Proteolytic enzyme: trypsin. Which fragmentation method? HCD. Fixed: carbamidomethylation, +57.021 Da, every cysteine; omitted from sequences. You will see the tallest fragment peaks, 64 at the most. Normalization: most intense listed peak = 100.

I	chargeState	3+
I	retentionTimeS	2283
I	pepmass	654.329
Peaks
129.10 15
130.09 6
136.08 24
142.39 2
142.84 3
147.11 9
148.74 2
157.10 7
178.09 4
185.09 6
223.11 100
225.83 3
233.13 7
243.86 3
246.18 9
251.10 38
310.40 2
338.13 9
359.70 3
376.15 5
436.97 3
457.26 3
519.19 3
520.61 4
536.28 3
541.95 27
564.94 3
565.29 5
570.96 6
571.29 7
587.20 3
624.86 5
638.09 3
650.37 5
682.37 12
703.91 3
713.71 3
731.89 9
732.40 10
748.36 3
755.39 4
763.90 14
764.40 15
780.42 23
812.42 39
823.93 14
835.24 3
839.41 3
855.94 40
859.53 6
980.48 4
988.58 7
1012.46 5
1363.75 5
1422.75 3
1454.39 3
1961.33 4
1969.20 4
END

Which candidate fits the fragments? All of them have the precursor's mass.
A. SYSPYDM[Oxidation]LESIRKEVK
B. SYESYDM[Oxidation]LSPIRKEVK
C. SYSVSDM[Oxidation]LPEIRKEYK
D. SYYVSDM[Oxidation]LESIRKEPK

Chosen: A (SYSPYDM[Oxidation]LESIRKEVK). Matched b and y ions per candidate: 10 for A, 4 for B, 5 for C and 3 for D.

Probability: 99%
Marked peaks:
147.11 y1
246.18 y2
859.53 y7
988.58 y8
682.37 y11²⁺
763.90 y12²⁺
812.42 y13²⁺
541.95 y13³⁺
855.94 y14²⁺
251.10 b2
338.13 b3
129.10 y1-H2O
130.09 y1-NH3
650.37 y11-CH4SO²⁺
731.89 y12-CH4SO²⁺
755.39 y12-NH3²⁺
780.42 y13-CH4SO²⁺
823.93 y14-CH4SO²⁺
223.11 a2
157.10 internal SP-CO
185.09 internal SP
376.15 internal PYD
136.08 Imm-Y
732.40 y12-CH4SO²⁺ M+1
764.40 y12²⁺ M+1